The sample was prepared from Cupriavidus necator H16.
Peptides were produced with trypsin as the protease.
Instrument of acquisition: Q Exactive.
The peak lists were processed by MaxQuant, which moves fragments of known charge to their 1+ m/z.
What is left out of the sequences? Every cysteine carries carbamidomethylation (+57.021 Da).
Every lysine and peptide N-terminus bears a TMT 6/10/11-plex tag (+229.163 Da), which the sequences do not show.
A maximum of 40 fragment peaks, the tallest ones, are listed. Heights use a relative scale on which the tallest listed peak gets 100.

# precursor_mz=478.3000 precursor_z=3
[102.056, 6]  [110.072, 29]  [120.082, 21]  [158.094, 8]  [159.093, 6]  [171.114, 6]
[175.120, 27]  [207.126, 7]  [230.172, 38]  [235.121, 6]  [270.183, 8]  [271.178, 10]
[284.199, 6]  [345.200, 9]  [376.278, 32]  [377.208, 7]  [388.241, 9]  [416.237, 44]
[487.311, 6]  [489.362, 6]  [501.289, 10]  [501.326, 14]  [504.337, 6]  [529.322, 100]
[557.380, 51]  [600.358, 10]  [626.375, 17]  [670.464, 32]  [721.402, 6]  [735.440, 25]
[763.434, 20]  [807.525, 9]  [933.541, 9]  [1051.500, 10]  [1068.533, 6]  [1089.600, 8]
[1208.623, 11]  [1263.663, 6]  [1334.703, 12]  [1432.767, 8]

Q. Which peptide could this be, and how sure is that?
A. {"GELPHIGLVLR": "very high"}

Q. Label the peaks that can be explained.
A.
b3: 529.322
y5: 557.380
b2: 416.237
cleaved tag: 230.172
y6: 670.464
Imm-H: 110.072
y1: 175.120
a5: 735.440
b5: 763.434
b4: 626.375
a3: 501.326
y2-NH3: 271.178
y7: 807.525
a2: 388.241
b7: 933.541
internal GLV: 270.183
y1-NH3: 158.094
internal PH-CO: 207.126
internal IG: 171.114
internal PH: 235.121
internal IGL: 284.199
Imm-E: 102.056

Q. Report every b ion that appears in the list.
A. b2, b3, b4, b5 and b7.

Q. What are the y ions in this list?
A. y1, y5, y6 and y7.

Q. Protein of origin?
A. Class I SAM-dependent methyltransferase (H16_A2803, Q0K7Y9), residues 305 to 315.

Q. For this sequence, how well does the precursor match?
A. We calculate m/z 478.2994, so the error is +1.2 ppm.